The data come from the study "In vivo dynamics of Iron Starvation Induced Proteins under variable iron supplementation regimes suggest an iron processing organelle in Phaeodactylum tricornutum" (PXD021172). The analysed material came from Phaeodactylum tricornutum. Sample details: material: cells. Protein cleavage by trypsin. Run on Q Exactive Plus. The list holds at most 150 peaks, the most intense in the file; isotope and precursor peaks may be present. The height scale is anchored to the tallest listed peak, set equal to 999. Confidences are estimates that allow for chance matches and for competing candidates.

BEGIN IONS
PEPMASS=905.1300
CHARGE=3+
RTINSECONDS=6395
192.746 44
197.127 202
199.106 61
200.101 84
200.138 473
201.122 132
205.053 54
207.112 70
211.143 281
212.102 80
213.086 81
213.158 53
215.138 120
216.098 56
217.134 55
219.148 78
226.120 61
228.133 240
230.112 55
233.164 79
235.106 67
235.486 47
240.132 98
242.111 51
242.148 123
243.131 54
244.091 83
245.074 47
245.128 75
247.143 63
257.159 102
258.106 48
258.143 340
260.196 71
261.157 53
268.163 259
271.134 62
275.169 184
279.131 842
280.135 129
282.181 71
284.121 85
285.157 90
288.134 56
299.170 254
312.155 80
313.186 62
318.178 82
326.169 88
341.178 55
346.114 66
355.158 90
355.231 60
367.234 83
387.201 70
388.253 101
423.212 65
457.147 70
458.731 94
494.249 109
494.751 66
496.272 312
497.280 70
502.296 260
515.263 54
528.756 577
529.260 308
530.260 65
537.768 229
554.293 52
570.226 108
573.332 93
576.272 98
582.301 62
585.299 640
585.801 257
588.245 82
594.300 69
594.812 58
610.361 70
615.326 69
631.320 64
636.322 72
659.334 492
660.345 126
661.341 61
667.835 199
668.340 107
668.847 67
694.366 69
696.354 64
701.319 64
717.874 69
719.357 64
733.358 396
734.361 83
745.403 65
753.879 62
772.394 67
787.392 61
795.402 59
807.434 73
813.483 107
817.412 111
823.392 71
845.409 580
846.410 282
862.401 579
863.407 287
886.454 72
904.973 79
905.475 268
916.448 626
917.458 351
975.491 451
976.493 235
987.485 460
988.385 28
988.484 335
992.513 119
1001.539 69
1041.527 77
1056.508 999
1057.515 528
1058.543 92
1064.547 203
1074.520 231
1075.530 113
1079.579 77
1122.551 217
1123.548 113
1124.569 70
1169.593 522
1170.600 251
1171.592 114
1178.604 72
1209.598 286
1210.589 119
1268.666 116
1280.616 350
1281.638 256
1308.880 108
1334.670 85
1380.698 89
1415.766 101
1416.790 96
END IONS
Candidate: [Carbamidomethyl]-IPVEYWAASLFVASFIEC[Carbamidomethyl]ANIQK, probability 0.60; or IPVE[Carbamidomethyl]YWAASLFVASFIEC[Carbamidomethyl]ANIQK, probability 0.05; or anything else, probability 0.35
Localization is not certain.
Peaks accounted for under the best match:
1056.508 b9-H2O
916.448 b7
845.409 b6
862.401 y7
1057.515 b9-H2O isotope
1169.593 b10-H2O
659.334 b5
200.138 int(NI-CO)
987.485 b8
975.491 y8
733.358 y6
917.458 b7 isotope
1280.616 y11
258.143 y2-NH3
988.484 b8 isotope
496.272 b4
863.407 y7 isotope
1209.598 y10
846.410 b6 isotope
502.296 y4
268.163 b2
299.170 int(ANI)
1170.600 b10-H2O isotope
228.133 int(NI)
976.493 y8 isotope
1074.520 b9
1122.551 y9
197.127 int(PV)
275.169 y2
201.122 int(SL)
242.148 int(IQ)
215.138 int(IE-CO)
1075.530 b9 isotope
1123.548 y9 isotope
817.412 a6
257.159 y2-H2O
388.253 y3
573.332 y5
326.169 int(PVE)
1334.670 b11
734.361 y6 isotope
367.234 b3
318.178 int(FVA)
212.102 int(AAS-H2O)
233.164 int(LF-CO)
219.148 int(FV-CO)
207.112 int(SF-CO)
497.280 b4 isotope
235.106 int(SF)
346.114 int(C[Carbamidomethyl]AN)
247.143 int(FV)
230.112 int(AAS)
243.131 int(IE)
261.157 int(LF)